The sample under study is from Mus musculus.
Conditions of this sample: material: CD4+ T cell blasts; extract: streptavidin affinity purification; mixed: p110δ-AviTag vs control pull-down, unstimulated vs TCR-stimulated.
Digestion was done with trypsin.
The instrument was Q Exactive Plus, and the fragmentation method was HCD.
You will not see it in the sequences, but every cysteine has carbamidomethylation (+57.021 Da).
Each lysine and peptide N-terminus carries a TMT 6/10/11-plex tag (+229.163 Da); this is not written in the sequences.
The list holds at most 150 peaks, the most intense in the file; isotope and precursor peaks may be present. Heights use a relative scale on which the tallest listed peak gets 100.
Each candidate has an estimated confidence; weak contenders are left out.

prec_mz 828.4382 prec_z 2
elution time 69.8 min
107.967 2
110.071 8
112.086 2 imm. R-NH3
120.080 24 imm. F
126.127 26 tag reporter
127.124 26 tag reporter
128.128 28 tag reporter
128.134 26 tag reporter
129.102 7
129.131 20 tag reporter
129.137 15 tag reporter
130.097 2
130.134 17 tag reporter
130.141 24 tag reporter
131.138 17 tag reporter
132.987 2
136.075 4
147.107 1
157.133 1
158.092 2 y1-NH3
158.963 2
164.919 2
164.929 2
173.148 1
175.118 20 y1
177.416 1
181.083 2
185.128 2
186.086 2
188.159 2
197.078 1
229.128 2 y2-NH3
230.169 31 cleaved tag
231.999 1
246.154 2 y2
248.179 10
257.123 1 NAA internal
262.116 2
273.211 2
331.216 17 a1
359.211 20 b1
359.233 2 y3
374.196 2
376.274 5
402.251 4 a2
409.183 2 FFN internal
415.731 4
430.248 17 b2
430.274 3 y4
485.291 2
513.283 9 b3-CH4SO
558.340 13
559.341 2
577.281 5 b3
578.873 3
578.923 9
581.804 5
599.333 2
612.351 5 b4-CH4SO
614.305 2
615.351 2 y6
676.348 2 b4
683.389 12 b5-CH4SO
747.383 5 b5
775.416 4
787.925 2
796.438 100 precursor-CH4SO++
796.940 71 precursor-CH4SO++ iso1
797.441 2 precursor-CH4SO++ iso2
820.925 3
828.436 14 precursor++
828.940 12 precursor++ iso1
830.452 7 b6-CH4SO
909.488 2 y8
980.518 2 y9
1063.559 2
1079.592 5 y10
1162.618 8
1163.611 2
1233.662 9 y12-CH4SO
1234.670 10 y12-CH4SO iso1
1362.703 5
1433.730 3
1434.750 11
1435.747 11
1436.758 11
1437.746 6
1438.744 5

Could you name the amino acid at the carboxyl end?
R = arginine.

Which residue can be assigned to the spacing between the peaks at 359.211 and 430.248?
They sit 71.037 apart, and that matches alanine (A) (residue mass 71.037).

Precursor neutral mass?
1654.862 Da [(m/z − 1.00728) × 2].

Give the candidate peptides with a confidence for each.
EAM[+15.9949]VAFFNAAIAR (prob. 99%)

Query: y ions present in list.
y1, y2, y3, y4, y6, y8, y9 and y10.

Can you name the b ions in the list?
b1, b2, b3, b4 and b5.

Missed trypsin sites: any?
None.

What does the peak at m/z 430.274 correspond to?
Ion: y4. m/z: 430.274. Corresponds to the last 4 residues (AIAR), charge 1+.